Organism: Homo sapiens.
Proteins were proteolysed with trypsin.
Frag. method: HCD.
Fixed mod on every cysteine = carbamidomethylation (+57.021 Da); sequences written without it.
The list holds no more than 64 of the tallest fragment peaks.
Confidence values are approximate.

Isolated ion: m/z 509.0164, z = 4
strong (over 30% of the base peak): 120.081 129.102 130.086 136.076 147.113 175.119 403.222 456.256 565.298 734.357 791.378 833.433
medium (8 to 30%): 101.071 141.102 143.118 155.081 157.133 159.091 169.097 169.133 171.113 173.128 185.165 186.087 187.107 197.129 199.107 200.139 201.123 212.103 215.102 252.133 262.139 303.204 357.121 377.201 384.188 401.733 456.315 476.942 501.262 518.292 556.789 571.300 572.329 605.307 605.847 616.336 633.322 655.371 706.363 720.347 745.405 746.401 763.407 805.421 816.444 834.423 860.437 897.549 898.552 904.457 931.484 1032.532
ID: IWRDYVAPTANLDQKDK (99%)
PTMs: none; Calculated mass: 2032.0378 Da; Explained intensity: 44%; Cleavages seen: 12 of 16; Protein's organism: Homo sapiens; Precursor neutral mass: 2032.036 Da
Assigned peaks: 101.071 -> imm(Q); 129.102 -> y1-H2O; 130.086 -> y1-NH3; 136.076 -> imm(Y); 147.113 -> y1; 159.091 -> imm(W); 187.107 -> y3-NH3++; 262.139 -> y2; 377.201 -> y10+++; 384.188 -> PTAN internal; 501.262 -> b8++; 518.292 -> y4; 556.789 -> y10-NH3++; 565.298 -> y10++; 571.300 -> b4; 633.322 -> y5; 706.363 -> a5; 734.357 -> b5; 746.401 -> y6; 833.433 -> b6; 860.437 -> y7; 904.457 -> b7; 931.484 -> y8; 1032.532 -> y9